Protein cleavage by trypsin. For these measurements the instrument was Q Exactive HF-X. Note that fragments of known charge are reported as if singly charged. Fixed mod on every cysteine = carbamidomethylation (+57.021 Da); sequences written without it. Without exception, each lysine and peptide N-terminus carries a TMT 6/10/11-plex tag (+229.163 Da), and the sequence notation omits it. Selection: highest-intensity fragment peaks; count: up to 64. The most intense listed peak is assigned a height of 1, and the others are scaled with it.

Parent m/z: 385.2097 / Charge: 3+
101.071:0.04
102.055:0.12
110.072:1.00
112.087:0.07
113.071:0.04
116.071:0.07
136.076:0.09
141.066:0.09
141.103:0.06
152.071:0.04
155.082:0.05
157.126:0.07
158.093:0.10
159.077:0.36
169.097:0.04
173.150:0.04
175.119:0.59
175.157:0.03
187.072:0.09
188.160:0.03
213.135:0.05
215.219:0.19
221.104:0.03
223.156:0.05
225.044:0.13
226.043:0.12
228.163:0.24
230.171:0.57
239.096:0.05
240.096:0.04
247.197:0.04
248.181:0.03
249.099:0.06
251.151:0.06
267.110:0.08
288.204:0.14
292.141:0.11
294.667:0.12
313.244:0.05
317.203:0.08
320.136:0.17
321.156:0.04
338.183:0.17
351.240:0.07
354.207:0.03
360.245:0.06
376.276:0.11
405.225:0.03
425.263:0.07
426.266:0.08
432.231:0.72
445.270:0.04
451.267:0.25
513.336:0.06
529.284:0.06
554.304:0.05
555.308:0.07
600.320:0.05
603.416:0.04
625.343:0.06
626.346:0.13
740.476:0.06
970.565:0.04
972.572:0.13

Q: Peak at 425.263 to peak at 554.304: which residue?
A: Between the peaks lies a gap of 129.041, matching glutamate (E), for which the residue mass is 129.043.

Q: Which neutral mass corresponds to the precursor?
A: M = (m/z − 1.00728) × 3 = 1152.607 Da.

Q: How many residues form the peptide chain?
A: Residue count: 8.

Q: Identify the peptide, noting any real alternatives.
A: {"SDPAEHLR": "99%"}

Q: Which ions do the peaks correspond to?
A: [(175.119, "y1"), (288.204, "y2"), (425.263, "y3"), (213.135, "y3^2"), (554.304, "y4"), (625.343, "y5"), (317.203, "b1"), (432.231, "b2"), (529.284, "b3"), (600.320, "b4"), (158.093, "y1-17"), (102.055, "immonium E"), (110.072, "immonium H"), (112.087, "immonium R-17"), (230.171, "cleaved tag")]

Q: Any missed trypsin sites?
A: No.

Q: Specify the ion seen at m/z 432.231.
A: For m/z 432.231, the assignment is b2: the first 2 residues (SD), charge 1+.

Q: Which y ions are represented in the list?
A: y1, y2, y3, y4 and y5.